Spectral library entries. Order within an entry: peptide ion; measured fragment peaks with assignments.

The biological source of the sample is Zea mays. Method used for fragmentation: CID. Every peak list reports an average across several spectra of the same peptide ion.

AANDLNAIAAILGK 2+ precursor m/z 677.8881
230.07 86 (int ND)
317.21 173 (y3)
327.19 83 (int AIAA)
356.21 88
372.14 343 (b4)
430.30 139 (y4)
440.21 193
441.23 63
457.23 160 (a5)
468.20 105 (b5-17)
485.22 116 (b5)
501.33 144 (y5)
511.20 63
554.25 77
561.31 97
565.22 129
572.37 536 (y6)
579.33 192
581.26 60 (b6-18)
582.24 151 (b6-17)
599.27 105 (b6)
636.25 84
653.28 182 (b7-17)
660.36 69
660.86 73
669.87 72
670.31 212 (b7)
670.38 117
685.45 571 (y7)
695.33 69
749.34 78
756.49 483 (y8)
766.36 88 (b8-17)
784.40 51
837.41 75 (b9-17)
852.49 240
870.53 999 (y9)
881.50 63
925.46 80 (b10)
966.57 40 (y10-17)
983.61 324 (y10)
1021.52 60 (b11-17)
1098.64 169 (y11)
1127.65 40
1212.69 61 (y12)
P(correct): 0.99